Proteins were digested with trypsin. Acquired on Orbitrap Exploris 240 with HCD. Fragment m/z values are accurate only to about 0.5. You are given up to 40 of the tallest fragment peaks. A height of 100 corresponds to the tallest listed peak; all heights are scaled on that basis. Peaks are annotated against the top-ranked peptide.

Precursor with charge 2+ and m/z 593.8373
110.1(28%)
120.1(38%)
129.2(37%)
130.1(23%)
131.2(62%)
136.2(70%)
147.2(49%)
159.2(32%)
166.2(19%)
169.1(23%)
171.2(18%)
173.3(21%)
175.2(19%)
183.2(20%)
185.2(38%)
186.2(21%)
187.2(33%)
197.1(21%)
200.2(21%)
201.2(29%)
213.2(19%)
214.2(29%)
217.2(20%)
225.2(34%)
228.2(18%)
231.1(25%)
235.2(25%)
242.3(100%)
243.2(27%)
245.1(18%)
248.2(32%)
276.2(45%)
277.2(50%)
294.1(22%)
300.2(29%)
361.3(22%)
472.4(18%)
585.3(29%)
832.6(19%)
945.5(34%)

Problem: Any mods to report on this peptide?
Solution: No, there is none to report.

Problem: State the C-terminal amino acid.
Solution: Lysine, K.

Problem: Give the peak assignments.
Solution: 147.2 [y1 +K] | 248.2 [y2 +T] | 361.3 [y3 +I] | 832.6 [y7] | 945.5 [y8 +I] | 242.3 [b2 +IQ] | 129.2 [y1-H2O] | 231.1 [y2-NH3] | 225.2 [b2-NH3] | 214.2 [a2]

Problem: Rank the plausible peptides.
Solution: IQIQEDVITK - 99%

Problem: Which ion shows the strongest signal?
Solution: m/z 242.3, ion b2, the first 2 residues (IQ), charge 1+.

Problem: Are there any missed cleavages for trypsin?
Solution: It has none.

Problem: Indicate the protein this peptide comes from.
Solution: Leucine-rich repeat-containing protein DDB_G0290503 (LOC726379, A0A7M7M4L2), residues 601 to 610.